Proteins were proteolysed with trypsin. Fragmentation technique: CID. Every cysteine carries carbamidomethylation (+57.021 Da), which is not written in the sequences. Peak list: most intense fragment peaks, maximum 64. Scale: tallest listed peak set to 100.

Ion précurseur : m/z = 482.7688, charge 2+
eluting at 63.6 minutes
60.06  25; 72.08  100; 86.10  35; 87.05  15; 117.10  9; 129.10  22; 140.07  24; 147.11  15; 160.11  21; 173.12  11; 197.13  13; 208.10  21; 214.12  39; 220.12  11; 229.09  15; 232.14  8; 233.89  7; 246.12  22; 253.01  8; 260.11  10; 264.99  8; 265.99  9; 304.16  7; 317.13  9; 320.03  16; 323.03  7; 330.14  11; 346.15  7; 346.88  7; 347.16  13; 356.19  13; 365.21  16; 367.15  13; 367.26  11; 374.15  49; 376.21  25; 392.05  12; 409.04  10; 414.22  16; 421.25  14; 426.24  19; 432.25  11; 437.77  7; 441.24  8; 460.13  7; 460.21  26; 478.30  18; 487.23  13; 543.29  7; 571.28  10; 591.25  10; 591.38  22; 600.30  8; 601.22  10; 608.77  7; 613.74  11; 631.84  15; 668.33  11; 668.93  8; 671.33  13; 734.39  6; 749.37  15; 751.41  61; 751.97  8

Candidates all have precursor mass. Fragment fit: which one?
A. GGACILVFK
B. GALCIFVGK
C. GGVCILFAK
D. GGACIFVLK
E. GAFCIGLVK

C; GGVCILFAK. Count of matched b and y ions: 1 for A, 1 for B, 9 for C, 1 for D and 1 for E.

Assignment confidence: secure, 99%
Identified fragments: [(72.08, "V immonium"), (751.41, "y6"), (374.15, "b4"), (214.12, "b3"), (86.10, "L/I immonium"), (376.21, "y6²⁺"), (591.38, "y5"), (129.10, "y1-H2O"), (478.30, "y4"), (365.21, "y3"), (147.11, "y1"), (87.05, "a2"), (487.23, "b5"), (260.11, "internal VC"), (317.13, "internal GVC"), (734.39, "y6-NH3")]